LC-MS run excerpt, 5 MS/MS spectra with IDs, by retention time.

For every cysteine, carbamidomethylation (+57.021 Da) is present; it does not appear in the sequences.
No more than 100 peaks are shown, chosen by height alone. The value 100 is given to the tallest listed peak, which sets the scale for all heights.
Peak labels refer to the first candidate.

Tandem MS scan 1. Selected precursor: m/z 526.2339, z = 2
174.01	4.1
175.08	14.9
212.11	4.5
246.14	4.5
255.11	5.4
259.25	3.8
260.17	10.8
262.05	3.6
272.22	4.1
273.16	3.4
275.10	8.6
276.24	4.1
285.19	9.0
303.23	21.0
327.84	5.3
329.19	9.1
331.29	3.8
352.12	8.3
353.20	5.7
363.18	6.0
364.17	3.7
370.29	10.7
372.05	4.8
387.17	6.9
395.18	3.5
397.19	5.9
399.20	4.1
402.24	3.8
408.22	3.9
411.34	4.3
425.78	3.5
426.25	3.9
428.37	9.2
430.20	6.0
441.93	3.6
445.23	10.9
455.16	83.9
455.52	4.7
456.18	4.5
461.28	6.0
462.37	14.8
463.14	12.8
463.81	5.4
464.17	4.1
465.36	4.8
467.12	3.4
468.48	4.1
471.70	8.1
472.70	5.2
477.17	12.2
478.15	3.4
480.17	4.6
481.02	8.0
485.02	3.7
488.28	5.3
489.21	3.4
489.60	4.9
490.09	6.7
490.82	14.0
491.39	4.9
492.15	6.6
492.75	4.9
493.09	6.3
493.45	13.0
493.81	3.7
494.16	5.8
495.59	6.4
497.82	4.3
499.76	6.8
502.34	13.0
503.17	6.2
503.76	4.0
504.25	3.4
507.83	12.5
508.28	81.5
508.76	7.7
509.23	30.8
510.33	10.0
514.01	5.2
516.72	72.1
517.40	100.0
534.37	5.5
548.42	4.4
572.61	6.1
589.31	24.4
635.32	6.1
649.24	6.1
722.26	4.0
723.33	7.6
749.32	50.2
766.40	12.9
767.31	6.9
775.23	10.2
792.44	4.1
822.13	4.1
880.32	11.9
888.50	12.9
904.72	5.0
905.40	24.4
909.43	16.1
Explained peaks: 260.17: y2 | 331.29: y3 | 445.23: y4 | 502.34: y5 | 589.31: y6 | 749.32: y7 | 909.43: y8 | 455.16: y8^2 | 490.82: y9^2 | 303.23: b3 | 463.14: b4 | 905.40: b9 | 285.19: b3-H2O | 775.23: b8-NH3 | 275.10: a3 | 517.40: precursor-H2O^2
ID: AACCSGNAIK
Reliability: 99%
Mods: only the fixed ones; Cleavages seen: 9 of 9; Precursor neutral mass: 1050.453 Da

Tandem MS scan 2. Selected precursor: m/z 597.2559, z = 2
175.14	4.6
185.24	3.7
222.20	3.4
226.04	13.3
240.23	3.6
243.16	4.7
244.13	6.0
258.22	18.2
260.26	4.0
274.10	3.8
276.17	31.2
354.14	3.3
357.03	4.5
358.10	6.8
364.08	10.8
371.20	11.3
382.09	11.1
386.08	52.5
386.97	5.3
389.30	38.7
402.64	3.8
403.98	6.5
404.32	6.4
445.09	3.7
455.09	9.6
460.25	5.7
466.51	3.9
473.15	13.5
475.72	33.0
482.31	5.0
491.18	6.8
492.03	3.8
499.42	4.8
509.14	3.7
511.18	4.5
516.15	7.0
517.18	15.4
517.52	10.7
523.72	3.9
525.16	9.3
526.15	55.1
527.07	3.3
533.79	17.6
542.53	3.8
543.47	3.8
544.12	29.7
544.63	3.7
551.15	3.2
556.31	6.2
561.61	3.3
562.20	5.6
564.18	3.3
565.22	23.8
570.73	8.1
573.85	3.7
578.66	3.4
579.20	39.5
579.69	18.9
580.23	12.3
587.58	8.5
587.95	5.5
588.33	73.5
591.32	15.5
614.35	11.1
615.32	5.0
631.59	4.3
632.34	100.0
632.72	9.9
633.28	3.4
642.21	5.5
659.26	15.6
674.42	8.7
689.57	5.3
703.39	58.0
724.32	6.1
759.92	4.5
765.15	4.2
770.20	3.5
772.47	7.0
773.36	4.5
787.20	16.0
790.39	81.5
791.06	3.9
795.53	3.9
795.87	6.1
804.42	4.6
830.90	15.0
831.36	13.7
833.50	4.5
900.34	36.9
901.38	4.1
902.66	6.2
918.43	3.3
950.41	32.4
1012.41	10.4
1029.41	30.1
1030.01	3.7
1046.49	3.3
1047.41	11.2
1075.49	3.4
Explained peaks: 276.17: y2 | 389.30: y3 | 517.18: y4 | 632.34: y5 | 703.39: y6 | 790.39: y7 | 950.41: y8 | 475.72: y8^2 | 244.13: b2 | 491.18: b4 | 562.20: b5 | 918.43: b8 | 1047.41: b9 | 258.22: y2-H2O | 371.20: y3-H2O | 614.35: y5-H2O | 772.47: y7-H2O | 1046.49: y9-H2O | 226.04: b2-H2O | 386.08: b3-H2O | 473.15: b4-H2O | 544.12: b5-H2O | 659.26: b6-H2O | 787.20: b7-H2O | 900.34: b8-H2O | 1029.41: b9-H2O | 588.33: precursor-H2O^2 | 386.97: b3-H2O isotope
ID: ENCSADQLEK
Reliability: 99%
Mods: only the fixed ones; Cleavages seen: 8 of 9; Precursor neutral mass: 1192.497 Da

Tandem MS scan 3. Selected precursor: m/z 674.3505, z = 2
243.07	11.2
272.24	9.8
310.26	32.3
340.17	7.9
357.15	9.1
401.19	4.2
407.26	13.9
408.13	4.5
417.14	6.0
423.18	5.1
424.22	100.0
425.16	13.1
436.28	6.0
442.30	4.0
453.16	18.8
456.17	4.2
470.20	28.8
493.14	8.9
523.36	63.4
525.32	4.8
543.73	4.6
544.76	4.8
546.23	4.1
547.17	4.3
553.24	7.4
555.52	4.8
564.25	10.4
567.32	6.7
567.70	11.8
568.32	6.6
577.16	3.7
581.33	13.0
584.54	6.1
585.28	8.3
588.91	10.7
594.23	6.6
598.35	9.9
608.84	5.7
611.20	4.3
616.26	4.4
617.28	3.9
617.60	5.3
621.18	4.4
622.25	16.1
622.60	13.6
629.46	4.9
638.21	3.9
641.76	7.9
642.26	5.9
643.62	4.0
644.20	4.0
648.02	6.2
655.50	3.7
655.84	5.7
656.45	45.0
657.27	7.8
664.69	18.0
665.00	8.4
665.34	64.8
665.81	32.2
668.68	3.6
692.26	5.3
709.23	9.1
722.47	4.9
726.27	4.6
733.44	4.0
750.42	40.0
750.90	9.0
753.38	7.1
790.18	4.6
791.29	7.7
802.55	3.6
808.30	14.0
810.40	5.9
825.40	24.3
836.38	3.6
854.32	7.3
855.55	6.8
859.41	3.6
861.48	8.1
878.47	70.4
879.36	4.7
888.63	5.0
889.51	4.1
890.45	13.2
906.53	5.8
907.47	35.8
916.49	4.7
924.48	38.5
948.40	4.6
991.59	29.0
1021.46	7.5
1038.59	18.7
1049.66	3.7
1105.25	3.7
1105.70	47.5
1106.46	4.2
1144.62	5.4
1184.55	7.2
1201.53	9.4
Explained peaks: 310.26: y2 | 424.22: y3 | 523.36: y4 | 622.25: y5 | 750.42: y6 | 878.47: y7 | 991.59: y8 | 1105.70: y9 | 588.91: y10^2 | 243.07: b3 | 357.15: b4 | 470.20: b5 | 598.35: b6 | 726.27: b7 | 825.40: b8 | 924.48: b9 | 1038.59: b10 | 1201.53: b11 | 407.26: y3-NH3 | 733.44: y6-NH3 | 861.48: y7-NH3 | 340.17: b4-NH3 | 453.16: b5-NH3 | 581.33: b6-NH3 | 808.30: b8-NH3 | 906.53: b9-H2O | 907.47: b9-NH3 | 1021.46: b10-NH3 | 1184.55: b11-NH3 | 442.30: a5 | 665.34: precursor-H2O^2 | 408.13: y3-NH3 isotope | 425.16: y3 isotope | 879.36: y7 isotope
ID: NGANLQQVVNYK
Reliability: 99%
Mods: none; Cleavages seen: 10 of 11; Precursor neutral mass: 1346.686 Da

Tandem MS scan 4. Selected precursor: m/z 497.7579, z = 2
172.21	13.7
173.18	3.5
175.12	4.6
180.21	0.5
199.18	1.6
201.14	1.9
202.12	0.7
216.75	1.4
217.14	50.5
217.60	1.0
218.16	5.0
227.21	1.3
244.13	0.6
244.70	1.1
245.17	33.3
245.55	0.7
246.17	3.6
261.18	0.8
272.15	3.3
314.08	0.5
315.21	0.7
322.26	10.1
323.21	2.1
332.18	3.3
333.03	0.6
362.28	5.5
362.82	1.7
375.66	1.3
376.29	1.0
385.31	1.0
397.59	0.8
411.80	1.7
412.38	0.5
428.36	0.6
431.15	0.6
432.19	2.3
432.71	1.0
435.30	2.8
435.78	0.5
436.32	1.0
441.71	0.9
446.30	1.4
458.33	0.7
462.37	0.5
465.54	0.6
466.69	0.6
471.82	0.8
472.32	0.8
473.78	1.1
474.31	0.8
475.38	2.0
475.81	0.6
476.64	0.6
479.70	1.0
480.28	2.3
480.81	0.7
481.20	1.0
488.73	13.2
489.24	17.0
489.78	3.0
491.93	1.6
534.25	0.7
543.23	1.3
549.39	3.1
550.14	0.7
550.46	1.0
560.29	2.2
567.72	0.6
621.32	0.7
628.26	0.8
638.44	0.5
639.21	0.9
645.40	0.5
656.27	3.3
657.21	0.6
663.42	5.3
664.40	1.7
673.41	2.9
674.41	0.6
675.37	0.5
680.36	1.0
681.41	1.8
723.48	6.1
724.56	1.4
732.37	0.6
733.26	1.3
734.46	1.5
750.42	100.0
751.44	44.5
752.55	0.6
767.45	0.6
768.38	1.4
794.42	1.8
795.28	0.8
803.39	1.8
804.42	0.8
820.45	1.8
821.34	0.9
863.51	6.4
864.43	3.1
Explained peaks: 175.12: y1 | 322.26: y2 | 435.30: y3 | 549.39: y4 | 663.42: y5 | 750.42: y6 | 863.51: y7 | 432.19: y7^2 | 245.17: b2 | 332.18: b3 | 560.29: b5 | 673.41: b6 | 656.27: b6-NH3 | 217.14: a2 | 488.73: precursor-H2O^2 | 657.21: b6-NH3 isotope | 664.40: y5 isotope | 674.41: b6 isotope | 751.44: y6 isotope | 864.43: y7 isotope
ID: MISNNLFR
Reliability: 99%
Mods: none; Cleavages seen: 7 of 7; Precursor neutral mass: 993.501 Da

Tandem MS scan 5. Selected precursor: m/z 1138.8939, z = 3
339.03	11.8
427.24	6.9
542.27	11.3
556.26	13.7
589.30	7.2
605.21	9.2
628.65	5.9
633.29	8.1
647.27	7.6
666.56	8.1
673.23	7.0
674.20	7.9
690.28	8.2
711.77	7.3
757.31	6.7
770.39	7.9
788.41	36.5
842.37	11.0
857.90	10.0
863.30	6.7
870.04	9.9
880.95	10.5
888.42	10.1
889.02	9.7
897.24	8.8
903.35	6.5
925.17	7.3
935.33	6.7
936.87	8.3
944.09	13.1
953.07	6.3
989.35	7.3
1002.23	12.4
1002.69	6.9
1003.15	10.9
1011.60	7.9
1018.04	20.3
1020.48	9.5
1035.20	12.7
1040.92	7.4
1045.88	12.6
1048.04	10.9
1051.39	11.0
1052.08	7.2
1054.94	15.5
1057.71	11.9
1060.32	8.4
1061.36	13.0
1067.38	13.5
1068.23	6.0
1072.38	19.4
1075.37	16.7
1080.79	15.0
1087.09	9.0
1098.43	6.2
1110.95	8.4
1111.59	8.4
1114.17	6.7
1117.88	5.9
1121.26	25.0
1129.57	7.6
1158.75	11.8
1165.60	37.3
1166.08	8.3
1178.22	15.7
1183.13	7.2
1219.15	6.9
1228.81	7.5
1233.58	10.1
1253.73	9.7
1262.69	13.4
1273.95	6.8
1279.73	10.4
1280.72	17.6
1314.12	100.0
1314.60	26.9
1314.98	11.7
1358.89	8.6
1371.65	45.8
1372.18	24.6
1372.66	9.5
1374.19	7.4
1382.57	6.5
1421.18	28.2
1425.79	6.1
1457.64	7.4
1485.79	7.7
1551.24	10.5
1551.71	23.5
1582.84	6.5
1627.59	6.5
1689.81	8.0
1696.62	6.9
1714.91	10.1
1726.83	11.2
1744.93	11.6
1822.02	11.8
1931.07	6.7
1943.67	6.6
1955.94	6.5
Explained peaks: 690.28: y6 | 1696.62: y16 | 897.24: y17^2 | 1018.04: y19^2 | 1165.60: y22^2 | 1314.12: y25^2 | 1371.65: y26^2 | 1421.18: y27^2 | 1485.79: y28^2 | 1551.71: y29^2 | 1072.38: y30^3 | 788.41: b7 | 427.24: b4-H2O | 556.26: b5-H2O | 770.39: b7-H2O | 1253.73: a12 | 888.42: y8 or b17^2 | 1067.38: y20^2 or b10-H2O
ID: EALMEVDPSIPVVLQPGNHDIGQSPTAEDVTR
Reliability: 90%
Mods: none; Cleavages seen: 11 of 31; Precursor neutral mass: 3413.660 Da

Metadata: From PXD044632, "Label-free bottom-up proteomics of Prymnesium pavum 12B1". Sample source (organism): Prymnesium parvum. Bottom-up label-free proteomics of the haptophyte alga Prymnesium parvum strain 12B1, aimed at finding tryptic peptides that confirm expression of the putative giant PKZILLA polyketide synthase proteins. One cell pellet was digested and injected three times as technical replicates. The protein sample was treated with trypsin for digestion. For these measurements the instrument was Orbitrap Fusion and fragmentation was done by CID. Fragment masses are of low resolution, good to about 0.5 m/z.